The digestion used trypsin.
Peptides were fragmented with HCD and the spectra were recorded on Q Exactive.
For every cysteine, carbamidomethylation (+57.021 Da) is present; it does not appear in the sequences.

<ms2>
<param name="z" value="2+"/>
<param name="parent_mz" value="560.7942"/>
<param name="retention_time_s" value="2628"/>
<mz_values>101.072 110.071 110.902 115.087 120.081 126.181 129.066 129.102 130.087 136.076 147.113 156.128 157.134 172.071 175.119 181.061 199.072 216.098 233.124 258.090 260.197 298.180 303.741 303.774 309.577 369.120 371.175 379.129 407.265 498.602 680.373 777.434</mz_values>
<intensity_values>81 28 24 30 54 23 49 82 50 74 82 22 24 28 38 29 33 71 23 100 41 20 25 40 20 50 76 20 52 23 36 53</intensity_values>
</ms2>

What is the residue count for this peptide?
Peptide length = 9 residues.

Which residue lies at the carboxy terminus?
That is lysine (K).

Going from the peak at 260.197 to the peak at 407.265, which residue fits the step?
A gap of 147.068 fits phenylalanine (F), residue mass 147.068.

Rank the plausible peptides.
TNQPCIFLK (prob. 0.99)

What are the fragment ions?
[(147.113, "y1"), (260.197, "y2"), (407.265, "y3"), (777.434, "y6"), (216.098, "b2"), (129.102, "y1-H2O"), (130.087, "y1-NH3"), (199.072, "b2-NH3"), (371.175, "internal PCI"), (101.072, "Q immonium"), (120.081, "F immonium")]

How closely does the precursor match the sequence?
The m/z calculates to 560.7946, so the error is -0.7 ppm.

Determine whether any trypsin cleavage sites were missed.
It has none.

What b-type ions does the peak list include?
b2.

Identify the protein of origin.
Sodium/potassium-transporting ATPase subunit beta-1 (nrv1, Q24046), residues 175 to 183.